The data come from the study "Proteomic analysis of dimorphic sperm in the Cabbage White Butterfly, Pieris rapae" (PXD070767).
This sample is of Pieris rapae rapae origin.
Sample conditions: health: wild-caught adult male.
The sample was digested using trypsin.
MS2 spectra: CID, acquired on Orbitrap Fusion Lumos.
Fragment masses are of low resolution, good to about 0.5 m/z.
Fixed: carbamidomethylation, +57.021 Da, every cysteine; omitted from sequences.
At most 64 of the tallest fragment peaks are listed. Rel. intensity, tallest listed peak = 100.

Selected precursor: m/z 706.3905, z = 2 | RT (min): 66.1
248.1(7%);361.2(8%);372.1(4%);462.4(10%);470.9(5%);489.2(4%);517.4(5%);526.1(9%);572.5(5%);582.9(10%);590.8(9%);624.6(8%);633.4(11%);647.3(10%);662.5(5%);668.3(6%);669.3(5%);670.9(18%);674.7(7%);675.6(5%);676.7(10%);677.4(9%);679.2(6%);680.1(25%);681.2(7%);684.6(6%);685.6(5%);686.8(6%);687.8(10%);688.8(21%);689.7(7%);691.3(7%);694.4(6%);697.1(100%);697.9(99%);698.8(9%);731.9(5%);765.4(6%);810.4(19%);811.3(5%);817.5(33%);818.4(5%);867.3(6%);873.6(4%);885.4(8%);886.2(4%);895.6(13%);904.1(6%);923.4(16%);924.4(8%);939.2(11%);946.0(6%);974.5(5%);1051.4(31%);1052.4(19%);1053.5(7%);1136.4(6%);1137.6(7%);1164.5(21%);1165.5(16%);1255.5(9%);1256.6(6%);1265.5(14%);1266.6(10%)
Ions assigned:
248.1	y2
361.2	y3
489.2	y4
765.4	y6
1255.5	y10
647.3	b5
810.4	b6
923.4	b7
462.4	b7²⁺
1051.4	b8
1164.5	b9
582.9	b9²⁺
1265.5	b10
633.4	b10²⁺
697.1	p-H2O²⁺
811.3	b6 iso1
924.4	b7 iso1
1052.4	b8 iso1
1165.5	b9 iso1
1256.6	y10 iso1
1266.6	b10 iso1
Call: RPYMVYLQLTK (firm)
Molecular formula: C66H106N16O16S
Precursor mass error: -2.0 ppm
Intensity explained: 43%
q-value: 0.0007
Residues whose order the peaks leave open: P2-V5